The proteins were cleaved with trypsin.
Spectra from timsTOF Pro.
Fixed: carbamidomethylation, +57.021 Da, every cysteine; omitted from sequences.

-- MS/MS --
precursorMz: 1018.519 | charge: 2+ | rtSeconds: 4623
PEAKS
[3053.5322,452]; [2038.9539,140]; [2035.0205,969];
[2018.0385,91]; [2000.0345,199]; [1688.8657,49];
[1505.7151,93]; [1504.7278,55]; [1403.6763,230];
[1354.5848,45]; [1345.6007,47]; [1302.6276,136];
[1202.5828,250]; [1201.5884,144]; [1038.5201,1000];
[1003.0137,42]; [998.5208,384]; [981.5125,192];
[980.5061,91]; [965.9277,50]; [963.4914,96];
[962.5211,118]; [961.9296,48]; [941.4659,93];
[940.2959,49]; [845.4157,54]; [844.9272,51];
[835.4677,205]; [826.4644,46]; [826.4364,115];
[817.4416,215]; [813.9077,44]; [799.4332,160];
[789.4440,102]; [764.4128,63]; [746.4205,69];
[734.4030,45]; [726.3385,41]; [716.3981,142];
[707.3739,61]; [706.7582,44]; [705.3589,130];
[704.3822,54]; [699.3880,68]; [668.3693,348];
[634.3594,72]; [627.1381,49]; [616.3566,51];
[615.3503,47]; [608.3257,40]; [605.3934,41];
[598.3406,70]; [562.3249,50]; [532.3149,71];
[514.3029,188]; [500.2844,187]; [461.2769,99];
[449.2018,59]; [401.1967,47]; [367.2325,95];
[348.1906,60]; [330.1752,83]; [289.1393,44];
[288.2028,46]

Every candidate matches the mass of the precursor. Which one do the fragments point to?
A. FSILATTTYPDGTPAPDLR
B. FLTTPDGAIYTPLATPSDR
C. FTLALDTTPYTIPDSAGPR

Option: A; peptide: FSILATTTYPDGTPAPDLR.

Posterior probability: 99%
Peak annotations: 1038.52: y10, 998.52: b9, 668.37: y6, 1403.68: y13, 817.44: b8-H2O, 835.47: b8, 514.30: b5-H2O, 500.28: y4, 1201.59: y11, 716.40: b7-H2O, 1302.63: y12, 826.44: y8, 461.28: b4, 941.47: y9, 980.51: b9-H2O, 330.18: b3-H2O, 532.31: b5, 348.19: b3, 1504.73: y14, 844.93: y16++, 1688.87: y16, 615.35: b6-H2O, 288.20: y2, 734.40: b7